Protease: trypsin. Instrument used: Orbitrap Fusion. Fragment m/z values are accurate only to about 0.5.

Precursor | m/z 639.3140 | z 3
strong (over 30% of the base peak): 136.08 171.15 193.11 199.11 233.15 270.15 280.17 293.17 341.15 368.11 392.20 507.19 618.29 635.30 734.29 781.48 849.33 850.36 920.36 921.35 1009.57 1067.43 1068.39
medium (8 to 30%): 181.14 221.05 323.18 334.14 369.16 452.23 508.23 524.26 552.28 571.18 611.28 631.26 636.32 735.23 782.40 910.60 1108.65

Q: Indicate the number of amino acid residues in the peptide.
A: Peptide length = 17 residues.

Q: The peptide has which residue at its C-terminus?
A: Lysine [K].

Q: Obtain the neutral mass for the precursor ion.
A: 1914.920 Da, from (m/z − 1.00728) × 3.

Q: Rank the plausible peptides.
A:
  GYFIAPTVFADVQDNMK	secure, 99%

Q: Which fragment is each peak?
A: 136.08 = imm(Y), 193.11 = a2, 221.05 = b2, 368.11 = b3, 392.20 = y3, 507.19 = y4, 508.23 = y4 13C, 524.26 = a5, 552.28 = b5, 631.26 = b6-H2O, 635.30 = y5, 636.32 = y5 13C, 734.29 = y6, 735.23 = y6 13C, 849.33 = y7, 920.36 = y8, 1067.43 = y9

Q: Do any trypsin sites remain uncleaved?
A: Zero missed sites.